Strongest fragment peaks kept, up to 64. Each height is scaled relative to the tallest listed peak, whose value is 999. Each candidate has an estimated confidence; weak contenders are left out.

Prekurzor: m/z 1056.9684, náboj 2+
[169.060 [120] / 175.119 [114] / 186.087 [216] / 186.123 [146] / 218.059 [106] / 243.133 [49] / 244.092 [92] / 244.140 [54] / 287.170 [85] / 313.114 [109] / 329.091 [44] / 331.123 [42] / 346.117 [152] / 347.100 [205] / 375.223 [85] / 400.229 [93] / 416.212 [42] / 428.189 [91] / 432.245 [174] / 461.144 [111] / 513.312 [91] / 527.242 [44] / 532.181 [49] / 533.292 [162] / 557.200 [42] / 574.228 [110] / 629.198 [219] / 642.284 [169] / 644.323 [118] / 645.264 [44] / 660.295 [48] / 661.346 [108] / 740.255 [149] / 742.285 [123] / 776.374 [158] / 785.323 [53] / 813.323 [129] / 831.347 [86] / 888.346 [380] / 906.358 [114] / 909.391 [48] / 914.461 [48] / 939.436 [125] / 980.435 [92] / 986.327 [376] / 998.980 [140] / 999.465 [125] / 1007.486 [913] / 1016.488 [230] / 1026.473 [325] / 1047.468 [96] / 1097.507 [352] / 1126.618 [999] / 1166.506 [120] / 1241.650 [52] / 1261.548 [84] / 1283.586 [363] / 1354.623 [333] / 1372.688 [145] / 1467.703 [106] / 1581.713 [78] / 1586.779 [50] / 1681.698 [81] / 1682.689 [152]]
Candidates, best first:
- GQC(+57.02)GENLAWASYDQTGKEV: 99%
Molecular formula: C89H133N25O33S
Matched intensity: 42%
Cleavages seen: 14 of 18
Protein match: Golgi-associated plant pathogenesis-related protein 1 (GLIPR2, Q9H4G4)
Position in protein: 61-79
Organism: Homo sapiens
Peak assignments: b2-NH3 at 169.060, b2 at 186.087, internal TGK at 287.170, b3-NH3 at 329.091, b3 at 346.117, internal C(+57.02)GE at 347.100, y3 at 375.223, internal TGKE at 416.212, y4 at 432.245, internal C(+57.02)GEN at 461.144, b5 at 532.181, y5 at 533.292, b6-NH3 at 629.198, y6-NH3 at 644.323, y6 at 661.346, b7-NH3 at 742.285, y7 at 776.374, b8-NH3 at 813.323, y8 at 939.436, y9 at 1026.473, y10 at 1097.507, y11 at 1283.586, y12 at 1354.623, y13 at 1467.703, b15 at 1681.698, b15 13C at 1682.689

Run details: Species: Homo sapiens. Recorded for this sample: clinical group: rheumatoid arthritis; material: CD14+ monocytes; treatment: tocilizumab; time: 4 months; method: LC-MS/MS Q Exactive. Acquired with HCD fragmentation.